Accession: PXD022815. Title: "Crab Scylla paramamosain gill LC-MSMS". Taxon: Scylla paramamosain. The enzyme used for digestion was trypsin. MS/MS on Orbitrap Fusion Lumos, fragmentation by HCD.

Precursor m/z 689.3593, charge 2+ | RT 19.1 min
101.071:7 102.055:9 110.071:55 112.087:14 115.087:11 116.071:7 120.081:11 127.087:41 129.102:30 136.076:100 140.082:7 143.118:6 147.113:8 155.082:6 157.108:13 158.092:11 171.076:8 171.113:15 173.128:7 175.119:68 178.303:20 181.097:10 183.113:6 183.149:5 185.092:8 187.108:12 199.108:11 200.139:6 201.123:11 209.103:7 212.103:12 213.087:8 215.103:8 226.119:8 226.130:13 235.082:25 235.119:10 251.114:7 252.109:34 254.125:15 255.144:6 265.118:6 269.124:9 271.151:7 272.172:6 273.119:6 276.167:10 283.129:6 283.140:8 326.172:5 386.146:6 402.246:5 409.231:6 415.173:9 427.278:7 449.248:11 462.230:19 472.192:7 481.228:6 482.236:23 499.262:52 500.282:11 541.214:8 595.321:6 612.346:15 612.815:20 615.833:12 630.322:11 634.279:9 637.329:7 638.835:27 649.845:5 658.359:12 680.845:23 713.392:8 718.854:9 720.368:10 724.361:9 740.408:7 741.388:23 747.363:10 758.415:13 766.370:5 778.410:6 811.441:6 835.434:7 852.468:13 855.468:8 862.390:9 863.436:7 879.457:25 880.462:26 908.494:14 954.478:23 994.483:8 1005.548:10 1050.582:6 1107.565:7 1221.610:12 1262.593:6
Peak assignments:
y2+: 283.129
y4+: 481.228
y5+: 637.329
y6+: 766.370
y7+: 879.457
y8+: 994.483
y9+: 1107.565
y10+: 1221.610
b2+: 271.151
b4+: 499.262
b5+: 612.346
b6+: 741.388
b7++: 449.248
y1-H2O+: 102.055
y2-H2O+: 265.118
b2-NH3+: 254.125
b4-NH3+: 482.236
b5-NH3+: 595.321
b6-NH3+: 724.361
b7-NH3+: 880.462
a6+: 713.392
precursor-NH3++: 680.845
R-NH3 immonium: 112.087
Y immonium: 136.076
Possible identities:
  RNLDIERPTYT, high, 99%
Mods: none | Formula: C59H96N18O20 | Precursor mass error: -0.6 ppm | Matched intensity: 31% | Backbone bonds with an ion: 8 of 10 | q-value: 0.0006 | Precursor neutral mass: 1376.704 Da | Cleavage: one end was not made by the enzyme